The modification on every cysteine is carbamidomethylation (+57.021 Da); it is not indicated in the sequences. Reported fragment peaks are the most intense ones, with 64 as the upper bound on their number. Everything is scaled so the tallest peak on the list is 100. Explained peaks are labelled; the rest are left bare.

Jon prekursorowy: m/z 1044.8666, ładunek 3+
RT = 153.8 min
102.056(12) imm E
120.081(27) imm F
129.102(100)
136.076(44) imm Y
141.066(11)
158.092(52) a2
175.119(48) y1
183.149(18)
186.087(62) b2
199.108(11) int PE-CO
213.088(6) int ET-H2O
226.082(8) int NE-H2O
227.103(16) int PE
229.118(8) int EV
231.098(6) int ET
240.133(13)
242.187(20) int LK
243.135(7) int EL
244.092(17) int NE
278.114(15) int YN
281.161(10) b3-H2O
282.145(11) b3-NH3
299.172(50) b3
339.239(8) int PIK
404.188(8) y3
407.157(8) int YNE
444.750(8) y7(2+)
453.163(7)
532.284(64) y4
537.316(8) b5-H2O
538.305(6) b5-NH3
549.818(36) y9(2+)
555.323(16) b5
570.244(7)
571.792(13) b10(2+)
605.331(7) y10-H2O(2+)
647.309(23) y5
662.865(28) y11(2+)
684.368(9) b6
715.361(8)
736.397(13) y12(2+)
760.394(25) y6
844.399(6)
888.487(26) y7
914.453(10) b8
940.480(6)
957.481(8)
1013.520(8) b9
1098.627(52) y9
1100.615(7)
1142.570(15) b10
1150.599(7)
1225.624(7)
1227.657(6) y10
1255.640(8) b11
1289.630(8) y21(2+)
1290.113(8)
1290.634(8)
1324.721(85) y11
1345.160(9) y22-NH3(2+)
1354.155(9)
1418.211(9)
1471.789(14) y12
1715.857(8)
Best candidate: NALKQETEVELYNEFPEPIKLDKNDR, probability 0.99
Calculated mass: 3131.5775 Da
Error: +0.1 ppm
Matched intensity: 80%
Cleavages seen: 18 of 25
Organism: Homo sapiens
Neutral mass: 3131.578 Da

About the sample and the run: Biological source: Homo sapiens. Sample conditions: material: peripheral blood mononuclear cells; treatment: inflammatory stimulation; extract: cytoplasmic protein fraction; method: Q Exactive, shotgun LC-MS/MS. Enzyme: trypsin. Precursors were fragmented using HCD.